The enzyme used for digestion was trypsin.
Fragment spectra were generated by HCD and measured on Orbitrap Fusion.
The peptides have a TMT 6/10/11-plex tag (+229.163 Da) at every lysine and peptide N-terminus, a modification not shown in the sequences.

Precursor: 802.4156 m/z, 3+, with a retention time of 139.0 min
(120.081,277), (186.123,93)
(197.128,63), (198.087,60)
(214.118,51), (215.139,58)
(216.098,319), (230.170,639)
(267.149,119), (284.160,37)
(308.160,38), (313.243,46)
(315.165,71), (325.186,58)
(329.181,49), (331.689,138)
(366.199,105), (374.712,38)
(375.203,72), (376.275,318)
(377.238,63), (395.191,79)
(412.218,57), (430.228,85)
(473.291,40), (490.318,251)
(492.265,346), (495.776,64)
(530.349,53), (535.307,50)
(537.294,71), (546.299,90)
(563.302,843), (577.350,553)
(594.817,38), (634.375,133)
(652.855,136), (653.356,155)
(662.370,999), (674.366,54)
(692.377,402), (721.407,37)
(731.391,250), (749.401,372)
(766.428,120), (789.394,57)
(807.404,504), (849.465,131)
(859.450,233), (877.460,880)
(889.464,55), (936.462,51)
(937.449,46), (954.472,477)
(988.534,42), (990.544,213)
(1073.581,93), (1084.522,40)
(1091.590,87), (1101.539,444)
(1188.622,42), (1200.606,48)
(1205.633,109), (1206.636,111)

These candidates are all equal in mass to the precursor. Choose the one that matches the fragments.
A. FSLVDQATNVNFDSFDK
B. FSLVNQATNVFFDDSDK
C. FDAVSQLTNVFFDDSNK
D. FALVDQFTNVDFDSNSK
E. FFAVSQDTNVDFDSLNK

C.

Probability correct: 99%
Explained peaks:
120.081 → immonium F
186.123 → int NV-CO
197.128 → int LT-H2O
198.087 → int SQ-H2O
214.118 → int NV
215.139 → int LT
216.098 → int SQ
230.170 → tag ion
315.165 → int VSQ
329.181 → int SQL
376.275 → y1
377.238 → b1
430.228 → int SQLT
473.291 → y2-NH3
490.318 → y2
492.265 → b2
535.307 → a3
563.302 → b3
577.350 → y3
634.375 → a4
662.370 → b4
674.366 → y4-H2O
692.377 → y4
721.407 → a5
731.391 → b5-H2O
749.401 → b5
789.394 → y5-H2O
807.404 → y5
849.465 → a6
859.450 → b6-H2O
877.460 → b6
936.462 → y6-H2O
937.449 → y6-NH3
954.472 → y6
990.544 → b7
1073.581 → b8-H2O
1084.522 → y7-NH3
1091.590 → b8
1101.539 → y7
1200.606 → y8
1205.633 → b9
1206.636 → b9 iso1